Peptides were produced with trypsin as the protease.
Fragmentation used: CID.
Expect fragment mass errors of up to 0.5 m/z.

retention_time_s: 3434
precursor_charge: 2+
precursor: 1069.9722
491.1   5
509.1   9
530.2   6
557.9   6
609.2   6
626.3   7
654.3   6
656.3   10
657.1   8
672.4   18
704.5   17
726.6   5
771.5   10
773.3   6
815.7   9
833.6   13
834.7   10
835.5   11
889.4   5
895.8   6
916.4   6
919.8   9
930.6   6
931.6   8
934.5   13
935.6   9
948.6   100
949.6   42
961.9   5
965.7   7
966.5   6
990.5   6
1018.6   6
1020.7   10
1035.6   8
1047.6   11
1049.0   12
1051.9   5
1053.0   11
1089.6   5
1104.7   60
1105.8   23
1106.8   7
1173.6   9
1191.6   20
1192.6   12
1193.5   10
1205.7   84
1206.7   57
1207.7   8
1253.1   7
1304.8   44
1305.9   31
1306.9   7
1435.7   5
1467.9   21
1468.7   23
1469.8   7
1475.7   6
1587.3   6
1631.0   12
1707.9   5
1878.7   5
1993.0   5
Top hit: YDN(deam)DYYVTGVN(deam)ESNATALK
Conf.: 90%
Runners-up: -
Modifications: deamidation on N3 and deamidation on N11
Formula: C93H135N21O37
Calculated monoisotopic mass: 2137.9328 Da
Backbone bonds with an ion: 11 of 18
Source protein: LPXTG-motif cell wall anchor domain-containing protein/fimbrial isopeptide formation D2 domain-containing protein (SAMN02745229_01516, A0A1M5YIL5)
Protein positions: 99-117
Species: Butyrivibrio fibrisolvens
Observed mass: 2137.930 Da
Residues the ladder does not order: Y1-D4, S13-A15, T16-L18
Explained peaks:
491.1  b4-H2O
509.1  b4
654.3  b5-H2O
672.4  b5
704.5  y7
833.6  y8
835.5  b6
916.4  b7-H2O
930.6  y9-H2O
934.5  b7
935.6  b7 isotope
948.6  y9
949.6  y9 isotope
1018.6  b8-NH3
1035.6  b8
1047.6  y10
1104.7  y11
1105.8  y11 isotope
1173.6  b10-H2O
1191.6  b10
1192.6  b10 isotope
1205.7  y12
1206.7  y12 isotope
1304.8  y13
1305.9  y13 isotope
1435.7  b12
1467.9  y14
1468.7  y14 isotope
1631.0  y15
1707.9  b15
1993.0  b18